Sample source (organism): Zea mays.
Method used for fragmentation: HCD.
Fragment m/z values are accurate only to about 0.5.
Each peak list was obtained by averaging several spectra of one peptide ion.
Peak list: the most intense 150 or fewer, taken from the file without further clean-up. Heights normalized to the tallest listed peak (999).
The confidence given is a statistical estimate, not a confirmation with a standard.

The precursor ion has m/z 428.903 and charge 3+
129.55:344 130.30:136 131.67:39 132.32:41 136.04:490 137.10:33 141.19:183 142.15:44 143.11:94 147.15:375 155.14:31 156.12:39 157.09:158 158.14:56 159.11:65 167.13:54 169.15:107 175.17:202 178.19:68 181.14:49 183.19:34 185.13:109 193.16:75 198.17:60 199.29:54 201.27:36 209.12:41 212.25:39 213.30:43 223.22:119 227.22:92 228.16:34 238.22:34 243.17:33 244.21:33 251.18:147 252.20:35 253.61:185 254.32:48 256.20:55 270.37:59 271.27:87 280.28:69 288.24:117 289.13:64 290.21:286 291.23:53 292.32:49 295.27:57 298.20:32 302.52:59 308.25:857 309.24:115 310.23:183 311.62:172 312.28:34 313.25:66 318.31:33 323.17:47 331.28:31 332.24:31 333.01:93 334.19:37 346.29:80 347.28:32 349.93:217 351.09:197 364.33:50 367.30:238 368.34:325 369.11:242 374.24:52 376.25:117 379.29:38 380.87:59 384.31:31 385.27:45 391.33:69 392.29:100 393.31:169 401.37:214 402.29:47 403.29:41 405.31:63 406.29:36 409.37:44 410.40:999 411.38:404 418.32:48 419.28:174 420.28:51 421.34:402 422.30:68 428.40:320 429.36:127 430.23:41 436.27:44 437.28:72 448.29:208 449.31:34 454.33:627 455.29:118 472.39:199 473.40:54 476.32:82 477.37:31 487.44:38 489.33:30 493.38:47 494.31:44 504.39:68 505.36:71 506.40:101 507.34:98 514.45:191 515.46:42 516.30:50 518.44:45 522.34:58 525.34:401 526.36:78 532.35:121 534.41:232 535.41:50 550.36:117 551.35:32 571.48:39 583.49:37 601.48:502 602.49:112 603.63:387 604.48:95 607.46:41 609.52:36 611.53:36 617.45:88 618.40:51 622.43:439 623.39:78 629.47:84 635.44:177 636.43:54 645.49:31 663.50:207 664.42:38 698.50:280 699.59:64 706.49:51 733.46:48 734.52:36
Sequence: GLHILEPASGYK - 0.99
Formula: C59H93N15O17 | Share of listed intensity explained: 31% | Order not fixed by the main ion series: G1-H3
Peaks accounted for:
mz,ion
147.15,y1
310.23,y2
367.30,y3
454.33,y4
525.34,y5
622.43,y6
376.25,y7(2+)
308.25,b3
421.34,b4
534.41,b5
663.50,b6
290.21,b3-H2O
393.31,a4
506.40,a5
136.04,immonium Y
422.30,b4 13C
455.29,y4 13C
526.36,y5 13C
535.41,b5 13C
623.39,y6 13C
664.42,b6 13C